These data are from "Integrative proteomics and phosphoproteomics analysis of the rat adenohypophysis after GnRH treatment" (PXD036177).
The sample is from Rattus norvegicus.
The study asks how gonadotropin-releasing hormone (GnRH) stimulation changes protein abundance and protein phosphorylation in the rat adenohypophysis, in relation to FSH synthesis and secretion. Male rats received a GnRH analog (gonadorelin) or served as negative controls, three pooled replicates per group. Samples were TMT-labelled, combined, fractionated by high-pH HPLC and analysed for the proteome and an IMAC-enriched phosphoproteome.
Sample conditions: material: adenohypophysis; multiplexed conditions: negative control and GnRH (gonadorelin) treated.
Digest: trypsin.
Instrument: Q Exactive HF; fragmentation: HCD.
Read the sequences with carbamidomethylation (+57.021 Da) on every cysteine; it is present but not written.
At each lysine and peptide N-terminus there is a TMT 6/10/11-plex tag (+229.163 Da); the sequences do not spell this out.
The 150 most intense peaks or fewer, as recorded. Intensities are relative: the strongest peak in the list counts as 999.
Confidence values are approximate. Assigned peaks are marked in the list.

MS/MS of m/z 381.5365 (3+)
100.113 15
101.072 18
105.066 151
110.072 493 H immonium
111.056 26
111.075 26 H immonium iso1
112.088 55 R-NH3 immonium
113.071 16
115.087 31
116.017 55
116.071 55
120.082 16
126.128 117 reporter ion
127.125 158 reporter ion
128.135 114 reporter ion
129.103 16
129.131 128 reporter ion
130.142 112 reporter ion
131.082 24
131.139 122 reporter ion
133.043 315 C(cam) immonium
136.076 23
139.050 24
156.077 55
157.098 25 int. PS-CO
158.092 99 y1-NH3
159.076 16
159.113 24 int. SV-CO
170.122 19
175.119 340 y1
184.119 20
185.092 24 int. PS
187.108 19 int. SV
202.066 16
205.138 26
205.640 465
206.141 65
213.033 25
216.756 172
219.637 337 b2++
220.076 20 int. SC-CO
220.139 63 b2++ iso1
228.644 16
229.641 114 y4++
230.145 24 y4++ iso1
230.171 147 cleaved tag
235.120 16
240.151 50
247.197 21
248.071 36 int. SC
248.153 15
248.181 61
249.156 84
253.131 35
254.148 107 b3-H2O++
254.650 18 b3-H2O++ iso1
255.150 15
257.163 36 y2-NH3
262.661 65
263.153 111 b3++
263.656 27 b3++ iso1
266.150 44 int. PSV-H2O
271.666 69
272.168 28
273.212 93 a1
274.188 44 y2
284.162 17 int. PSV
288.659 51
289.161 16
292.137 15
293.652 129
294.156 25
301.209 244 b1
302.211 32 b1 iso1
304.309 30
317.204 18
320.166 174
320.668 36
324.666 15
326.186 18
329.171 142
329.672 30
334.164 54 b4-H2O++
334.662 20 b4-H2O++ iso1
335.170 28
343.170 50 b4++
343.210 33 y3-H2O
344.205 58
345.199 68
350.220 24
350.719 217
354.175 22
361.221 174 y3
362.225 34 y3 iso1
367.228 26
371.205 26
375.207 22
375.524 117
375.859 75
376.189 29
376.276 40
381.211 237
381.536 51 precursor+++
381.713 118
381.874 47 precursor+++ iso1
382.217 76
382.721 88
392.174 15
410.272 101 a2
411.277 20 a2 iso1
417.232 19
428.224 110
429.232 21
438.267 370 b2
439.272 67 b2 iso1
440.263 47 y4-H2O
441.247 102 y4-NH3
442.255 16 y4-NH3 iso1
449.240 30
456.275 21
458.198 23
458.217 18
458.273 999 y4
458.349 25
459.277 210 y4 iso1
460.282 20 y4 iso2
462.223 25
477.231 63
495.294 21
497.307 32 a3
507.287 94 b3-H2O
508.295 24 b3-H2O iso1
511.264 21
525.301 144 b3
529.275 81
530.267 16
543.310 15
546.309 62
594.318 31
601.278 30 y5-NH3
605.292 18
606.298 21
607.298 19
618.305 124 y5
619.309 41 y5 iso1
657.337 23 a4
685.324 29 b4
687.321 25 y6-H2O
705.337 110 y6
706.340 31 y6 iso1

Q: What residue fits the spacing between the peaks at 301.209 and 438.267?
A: It works out to 137.058, which fits histidine (H) (residue mass 137.059).

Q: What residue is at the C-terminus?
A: R, arginine.

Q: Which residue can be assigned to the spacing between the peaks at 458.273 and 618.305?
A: It works out to 160.032, which fits cysteine (C) with carbamidomethylation (residue mass 160.031).

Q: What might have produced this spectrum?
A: AHSCPSVR (99%)